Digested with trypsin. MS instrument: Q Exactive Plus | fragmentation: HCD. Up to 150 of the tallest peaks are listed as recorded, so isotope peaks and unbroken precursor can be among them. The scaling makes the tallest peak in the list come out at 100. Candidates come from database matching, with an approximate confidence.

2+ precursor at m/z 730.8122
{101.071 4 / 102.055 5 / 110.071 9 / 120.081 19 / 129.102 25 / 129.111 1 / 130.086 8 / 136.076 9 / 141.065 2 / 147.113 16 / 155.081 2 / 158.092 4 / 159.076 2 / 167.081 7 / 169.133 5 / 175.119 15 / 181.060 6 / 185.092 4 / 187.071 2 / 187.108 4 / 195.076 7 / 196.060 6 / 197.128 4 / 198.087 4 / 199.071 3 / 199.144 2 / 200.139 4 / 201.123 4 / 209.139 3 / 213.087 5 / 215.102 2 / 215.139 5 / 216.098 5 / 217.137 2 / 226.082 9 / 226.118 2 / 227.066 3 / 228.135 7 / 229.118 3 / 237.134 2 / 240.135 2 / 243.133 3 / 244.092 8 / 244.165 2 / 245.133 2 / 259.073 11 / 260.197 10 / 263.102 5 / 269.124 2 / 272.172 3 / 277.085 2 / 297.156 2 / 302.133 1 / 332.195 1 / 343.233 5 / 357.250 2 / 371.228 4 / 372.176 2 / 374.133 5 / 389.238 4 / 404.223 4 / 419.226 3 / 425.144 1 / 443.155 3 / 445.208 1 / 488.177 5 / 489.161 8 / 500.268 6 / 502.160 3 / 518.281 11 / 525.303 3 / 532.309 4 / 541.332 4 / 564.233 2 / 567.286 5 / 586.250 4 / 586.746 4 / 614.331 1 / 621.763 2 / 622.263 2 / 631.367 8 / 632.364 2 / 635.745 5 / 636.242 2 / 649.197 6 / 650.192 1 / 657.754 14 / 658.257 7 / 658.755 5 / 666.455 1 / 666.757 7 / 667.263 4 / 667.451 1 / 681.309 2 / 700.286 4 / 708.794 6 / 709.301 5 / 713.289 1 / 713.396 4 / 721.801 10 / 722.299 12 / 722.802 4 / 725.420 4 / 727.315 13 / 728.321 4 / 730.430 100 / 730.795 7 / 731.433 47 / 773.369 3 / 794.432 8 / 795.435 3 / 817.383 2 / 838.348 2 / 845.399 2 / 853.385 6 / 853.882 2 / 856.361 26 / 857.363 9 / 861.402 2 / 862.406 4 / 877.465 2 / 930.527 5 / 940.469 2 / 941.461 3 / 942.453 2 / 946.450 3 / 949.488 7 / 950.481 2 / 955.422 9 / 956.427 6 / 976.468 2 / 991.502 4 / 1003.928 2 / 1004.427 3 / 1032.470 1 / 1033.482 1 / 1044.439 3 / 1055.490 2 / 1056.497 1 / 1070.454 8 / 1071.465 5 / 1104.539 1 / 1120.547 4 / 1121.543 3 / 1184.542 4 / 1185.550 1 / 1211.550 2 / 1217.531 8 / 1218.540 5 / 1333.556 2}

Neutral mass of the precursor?
1459.610 Da; that is (m/z − 1.00728) times 2.

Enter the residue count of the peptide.
Residues: 11.

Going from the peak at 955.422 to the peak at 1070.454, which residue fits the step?
Subtraction gives 115.032, which matches the residue mass of aspartate (D) (115.027).

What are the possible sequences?
QDFDVEC(cam)YTQR
How sure: firm

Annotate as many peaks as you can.
175.119 y1 +R | 404.223 y3 +TQ | 567.286 y4 +Y | 727.315 y5 +C(cam) | 856.361 y6 +E | 955.422 y7 +V | 1070.454 y8 +D | 1217.531 y9 +F | 244.092 b2 +QD | 158.092 y1-NH3 | 838.348 y6-H2O | 226.082 b2-H2O | 227.066 b2-NH3 | 374.133 b3-NH3 | 488.177 b4-H2O | 489.161 b4-NH3 | 101.071 a1 | 216.098 a2 | 721.801 precursor-H2O²⁺ | 722.299 precursor-NH3²⁺ | 102.055 E immonium | 120.081 F immonium | 136.076 Y immonium | 722.802 precursor-NH3²⁺+i | 728.321 y5+i | 857.363 y6+i | 956.427 y7+i | 1071.465 y8+i | 1218.540 y9+i

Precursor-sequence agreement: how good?
The calculated m/z is 730.8092, so the error is +4.1 ppm.

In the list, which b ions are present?
b2.

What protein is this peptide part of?
CRK SH3-binding GNRP (Rapgef1, Q3UHC1), residues 337 to 347.

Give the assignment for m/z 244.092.
m/z 244.092 is due to b2, that is, the first 2 residues (QD), charge 1+.